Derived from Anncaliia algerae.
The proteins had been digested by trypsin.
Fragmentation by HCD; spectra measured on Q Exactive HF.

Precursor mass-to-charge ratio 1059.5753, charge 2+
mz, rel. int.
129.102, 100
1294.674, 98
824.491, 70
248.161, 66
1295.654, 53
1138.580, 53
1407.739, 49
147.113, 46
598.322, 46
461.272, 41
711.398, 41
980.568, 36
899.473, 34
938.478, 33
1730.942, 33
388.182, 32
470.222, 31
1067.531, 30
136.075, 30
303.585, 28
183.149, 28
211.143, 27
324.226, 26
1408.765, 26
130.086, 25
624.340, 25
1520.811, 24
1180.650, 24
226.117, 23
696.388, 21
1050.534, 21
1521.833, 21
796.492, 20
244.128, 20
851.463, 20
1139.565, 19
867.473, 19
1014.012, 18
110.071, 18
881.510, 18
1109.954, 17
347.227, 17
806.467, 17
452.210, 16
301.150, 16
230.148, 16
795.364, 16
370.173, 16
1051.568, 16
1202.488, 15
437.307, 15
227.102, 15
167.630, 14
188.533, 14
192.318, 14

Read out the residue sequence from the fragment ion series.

Precursor: m/z 1059.5753; charge: 2+; neutral mass: 2117.136 Da.

The y ladder begins at 19.018 (water plus a proton) and is read from the C-terminus:
y1 147.113: +128.095 = K
y2 248.161: +101.048 = T
y3 347.227: +99.066 = V
y4 461.272: +114.045 = N
y5 624.340: +163.068 = Y
y7 851.463: +227.123 = a gap, perhaps A + R, or L/I + N, or Q + V
y8 938.478: +87.015 = S
y9 1067.531: +129.053 = E
y10 1138.580: +71.049 = A
y(n) 1294.674: +156.094 = a gap, perhaps R, or G + V
y(n) 1407.739: +113.065 = L/I
y(n) 1520.811: +113.072 = L/I
y(n) 1730.942: +210.131 = a gap, perhaps L/I + P
Delta mass, final y ion to intact peptide (MH+): 387.20 = a stretch of undetermined residues

b series, reading in from the N-terminus, initial value a proton (1.007):
b2 244.128: +243.121 = a gap, perhaps D + K, or G + W, or R + S
b3 301.150: +57.022 = G
b4 388.182: +87.032 = S
b6 598.322: +210.140 = a gap, perhaps L/I + P
b7 711.398: +113.076 = L/I
b8 824.491: +113.093 = L/I
b9 881.510: +57.019 = G
b10 980.568: +99.058 = V
b12 1180.650: +200.082 = a gap, perhaps A + E

So far the sequence reads {243.121}GS{210.140}LLGVAES{227.123}YNVTK, with masses in place of the unread parts. Read L as L or I.

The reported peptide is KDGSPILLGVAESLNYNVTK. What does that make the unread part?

243.121 = KD (calculated 243.122)
210.140 = PI (calculated 210.137)
227.123 = LN (calculated 227.127)
Total: 2117.137 Da calculated, 2117.136 Da from the precursor.

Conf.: secure, 99%
Peaks accounted for: 129.102 y1-H2O, 1294.674 y12, 824.491 b8, 248.161 y2, 1138.580 y10, 1407.739 y13, 147.113 y1, 598.322 b6, 461.272 y4, 711.398 b7, 980.568 b10, 938.478 y8, 1730.942 y16, 388.182 b4, 1067.531 y9, 136.075 Imm-Y, 183.149 internal-PI-CO, 211.143 internal-PI, 324.226 internal-PIL, 130.086 y1-NH3, 624.340 y5, 1520.811 y14, 1180.650 b12, 226.117 b2-H2O, 796.492 a8, 244.128 b2, 851.463 y7, 881.510 b9, 347.227 y3, 806.467 b8-H2O, 301.150 b3, 230.148 y2-H2O, 370.173 b4-H2O, 227.102 b2-NH3